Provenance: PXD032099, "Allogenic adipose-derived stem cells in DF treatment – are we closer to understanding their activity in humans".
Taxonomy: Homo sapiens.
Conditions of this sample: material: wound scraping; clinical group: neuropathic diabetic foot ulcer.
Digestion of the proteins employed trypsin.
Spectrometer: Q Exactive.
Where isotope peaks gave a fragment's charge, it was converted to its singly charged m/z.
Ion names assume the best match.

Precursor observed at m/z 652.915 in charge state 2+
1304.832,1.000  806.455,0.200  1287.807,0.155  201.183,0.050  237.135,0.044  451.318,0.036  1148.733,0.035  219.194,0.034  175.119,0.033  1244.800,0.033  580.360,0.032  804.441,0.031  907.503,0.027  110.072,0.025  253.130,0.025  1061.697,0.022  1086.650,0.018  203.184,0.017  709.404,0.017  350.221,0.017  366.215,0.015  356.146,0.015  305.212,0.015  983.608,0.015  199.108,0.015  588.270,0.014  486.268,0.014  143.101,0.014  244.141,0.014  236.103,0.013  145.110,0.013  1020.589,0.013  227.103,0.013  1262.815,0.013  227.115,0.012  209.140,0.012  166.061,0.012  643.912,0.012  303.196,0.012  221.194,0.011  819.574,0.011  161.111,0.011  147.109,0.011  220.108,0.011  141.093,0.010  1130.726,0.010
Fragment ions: y1+ at 175.119; y4+ at 819.574; y6+ at 1061.697; b2+ at 244.141; b4+ at 486.268; b7+ at 1130.726; b2-NH3+ at 227.115; prec-H2O++ at 643.912; prec+ at 1304.832; whole tag at 305.212
Proposed peptide: SRIEVLK(+304.21)R
Probability correct: 40%
Measured neutral mass: 1303.815 Da